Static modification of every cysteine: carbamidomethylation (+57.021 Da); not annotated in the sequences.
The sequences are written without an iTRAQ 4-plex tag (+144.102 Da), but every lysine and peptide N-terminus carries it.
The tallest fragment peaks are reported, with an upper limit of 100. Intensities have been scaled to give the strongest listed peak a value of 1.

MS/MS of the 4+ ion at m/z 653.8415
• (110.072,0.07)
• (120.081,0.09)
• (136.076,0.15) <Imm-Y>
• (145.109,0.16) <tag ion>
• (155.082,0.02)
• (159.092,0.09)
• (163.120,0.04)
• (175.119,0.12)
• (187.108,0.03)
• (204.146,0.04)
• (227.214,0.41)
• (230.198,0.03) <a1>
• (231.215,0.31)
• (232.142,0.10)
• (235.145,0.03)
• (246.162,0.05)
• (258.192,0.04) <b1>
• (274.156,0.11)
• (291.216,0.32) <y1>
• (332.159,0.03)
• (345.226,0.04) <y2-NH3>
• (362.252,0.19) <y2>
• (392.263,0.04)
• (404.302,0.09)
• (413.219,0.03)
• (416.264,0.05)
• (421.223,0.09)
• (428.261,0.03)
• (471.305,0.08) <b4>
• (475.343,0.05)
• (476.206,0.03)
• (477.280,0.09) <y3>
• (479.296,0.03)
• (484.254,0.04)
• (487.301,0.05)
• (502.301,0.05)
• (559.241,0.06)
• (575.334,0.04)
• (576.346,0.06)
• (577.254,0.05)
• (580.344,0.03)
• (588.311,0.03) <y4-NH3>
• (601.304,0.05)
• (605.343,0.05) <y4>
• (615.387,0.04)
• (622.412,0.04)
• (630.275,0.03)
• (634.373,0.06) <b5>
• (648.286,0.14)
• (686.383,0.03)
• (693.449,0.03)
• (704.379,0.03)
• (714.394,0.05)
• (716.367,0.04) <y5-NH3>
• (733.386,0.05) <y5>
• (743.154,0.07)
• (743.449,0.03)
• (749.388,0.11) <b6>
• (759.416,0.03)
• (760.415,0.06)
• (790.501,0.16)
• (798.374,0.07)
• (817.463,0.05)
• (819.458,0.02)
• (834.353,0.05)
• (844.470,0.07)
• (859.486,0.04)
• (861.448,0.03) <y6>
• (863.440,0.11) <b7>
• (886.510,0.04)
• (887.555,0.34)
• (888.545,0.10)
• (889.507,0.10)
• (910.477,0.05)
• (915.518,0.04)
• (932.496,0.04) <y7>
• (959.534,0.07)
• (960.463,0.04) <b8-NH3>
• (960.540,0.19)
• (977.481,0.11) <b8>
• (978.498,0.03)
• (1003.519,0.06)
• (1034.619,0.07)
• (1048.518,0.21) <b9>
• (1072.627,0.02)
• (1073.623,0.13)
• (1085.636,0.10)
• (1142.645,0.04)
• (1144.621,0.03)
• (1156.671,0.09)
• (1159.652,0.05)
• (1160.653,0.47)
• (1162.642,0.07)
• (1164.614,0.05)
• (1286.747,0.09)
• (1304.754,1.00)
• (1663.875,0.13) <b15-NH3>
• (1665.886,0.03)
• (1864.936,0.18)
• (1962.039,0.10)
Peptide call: LVGGYDNNALYASVVAQQQDAK (about even, 50%); else LVGGYDNNALYVSVAAQQQDAK (less likely, 20%); else LVGGYDNNALYASVAVQQQDAK (less likely, 20%)
The fragments do not clearly separate these candidates.
Neutral mass: 2611.337 Da

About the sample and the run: The biological source of the sample is Neisseria gonorrhoeae. The sample: material: cells; medium: GC agar; time: 20 h growth; extract: whole-cell lysate, tryptic peptides; itraq channels: reference strain ATCC 49226 (114) and three cephalosporin-resistant clinical isolates (115, 116, 117). The peptides come from proteins digested with trypsin. Instrument = Q Exactive.